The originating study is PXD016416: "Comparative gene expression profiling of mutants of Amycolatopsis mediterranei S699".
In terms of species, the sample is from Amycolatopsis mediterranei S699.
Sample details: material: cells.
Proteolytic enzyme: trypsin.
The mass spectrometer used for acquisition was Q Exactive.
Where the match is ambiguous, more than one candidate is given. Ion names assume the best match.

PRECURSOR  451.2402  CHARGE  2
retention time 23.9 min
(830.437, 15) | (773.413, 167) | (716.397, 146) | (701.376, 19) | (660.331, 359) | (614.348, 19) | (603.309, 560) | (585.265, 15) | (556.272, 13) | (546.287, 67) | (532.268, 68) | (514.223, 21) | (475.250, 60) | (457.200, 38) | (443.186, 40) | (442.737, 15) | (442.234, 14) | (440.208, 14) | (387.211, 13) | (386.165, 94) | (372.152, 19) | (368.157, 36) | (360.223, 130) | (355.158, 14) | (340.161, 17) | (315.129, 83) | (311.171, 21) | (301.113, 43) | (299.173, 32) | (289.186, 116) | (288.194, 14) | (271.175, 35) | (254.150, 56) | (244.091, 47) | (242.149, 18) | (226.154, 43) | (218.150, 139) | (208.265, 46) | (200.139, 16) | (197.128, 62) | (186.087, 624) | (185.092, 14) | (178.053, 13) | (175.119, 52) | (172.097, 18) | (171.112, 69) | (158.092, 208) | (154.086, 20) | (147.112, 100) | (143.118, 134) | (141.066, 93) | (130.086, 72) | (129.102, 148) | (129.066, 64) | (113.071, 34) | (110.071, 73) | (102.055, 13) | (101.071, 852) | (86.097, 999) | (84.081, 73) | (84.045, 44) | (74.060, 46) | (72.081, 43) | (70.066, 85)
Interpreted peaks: 147.112 = y1 +K, 218.150 = y2 +A, 289.186 = y3 +A, 360.223 = y4 +A, 475.250 = y5 +D, 546.287 = y6 +A, 603.309 = y7 +G, 716.397 = y8 +L, 773.413 = y9 +G, 387.211 = y9^2+, 129.066 = b1 +(cam)-A, 186.087 = b2 +G, 299.173 = b3 +L, 129.102 = y1-H2O, 130.086 = y1-NH3, 200.139 = y2-H2O, 101.071 = a1, 158.092 = a2, 271.175 = a3, 442.234 = precursor-H2O^2+, 143.118 = int(GL-CO), 171.112 = int(GL), 242.149 = int(LGA), 244.091 = int(GAD), 315.129 = int(GADA), 84.081 = imm(K-NH3), 86.097 = imm(L/I), 442.737 = precursor-H2O^2+ 13C
What it could be:
- (cam)-AGLGADAAAK | favoured, 65%
- AGLGAD(cam)AAAK | outside chance, 5%
The peaks do not settle the modification site.